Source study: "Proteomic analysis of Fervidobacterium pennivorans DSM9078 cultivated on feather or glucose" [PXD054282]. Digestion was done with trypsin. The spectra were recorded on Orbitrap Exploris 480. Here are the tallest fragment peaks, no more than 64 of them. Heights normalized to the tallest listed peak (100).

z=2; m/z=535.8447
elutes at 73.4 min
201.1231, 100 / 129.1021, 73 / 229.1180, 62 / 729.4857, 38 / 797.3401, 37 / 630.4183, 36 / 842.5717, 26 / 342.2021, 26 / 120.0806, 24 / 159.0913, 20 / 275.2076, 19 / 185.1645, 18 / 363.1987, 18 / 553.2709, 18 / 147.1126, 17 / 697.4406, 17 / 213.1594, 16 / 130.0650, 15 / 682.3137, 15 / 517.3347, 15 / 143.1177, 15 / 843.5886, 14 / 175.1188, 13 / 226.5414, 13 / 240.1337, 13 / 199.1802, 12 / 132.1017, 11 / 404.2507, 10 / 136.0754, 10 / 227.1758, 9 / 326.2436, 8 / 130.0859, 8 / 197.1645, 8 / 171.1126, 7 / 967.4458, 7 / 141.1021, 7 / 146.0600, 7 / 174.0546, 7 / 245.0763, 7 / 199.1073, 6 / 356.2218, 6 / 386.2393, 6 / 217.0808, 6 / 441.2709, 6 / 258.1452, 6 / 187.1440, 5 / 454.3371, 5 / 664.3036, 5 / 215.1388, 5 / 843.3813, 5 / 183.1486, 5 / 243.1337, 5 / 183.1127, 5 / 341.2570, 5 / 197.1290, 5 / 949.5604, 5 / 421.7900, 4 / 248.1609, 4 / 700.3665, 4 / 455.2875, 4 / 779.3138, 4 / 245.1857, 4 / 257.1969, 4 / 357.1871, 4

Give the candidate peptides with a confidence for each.
1. DLLVLLEKK (confident)

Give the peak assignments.
129.1021 y1-H2O; 130.0859 y1-NH3; 147.1126 y1; 185.1645 int(LV-CO); 199.1802 int(LL-CO); 201.1231 a2; 213.1594 int(LV); 215.1388 int(LE-CO); 227.1758 int(LL); 229.1180 b2; 240.1337 int(EK-H2O); 243.1337 int(LE); 257.1969 y2-H2O; 258.1452 int(EK); 275.2076 y2; 326.2436 int(LLV); 342.2021 b3; 386.2393 y3-H2O; 404.2507 y3; 421.7900 y7^2; 441.2709 b4; 455.2875 int(VLLE); 517.3347 y4; 630.4183 y5; 729.4857 y6; 842.5717 y7

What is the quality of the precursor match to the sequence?
Theoretical m/z = 535.8446, thus error = +0.1 ppm.

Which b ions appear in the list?
b2, b3 and b4.

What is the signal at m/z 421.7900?
It is y7^2 at m/z 421.7900: the last 7 residues (LVLLEKK), charge 2+.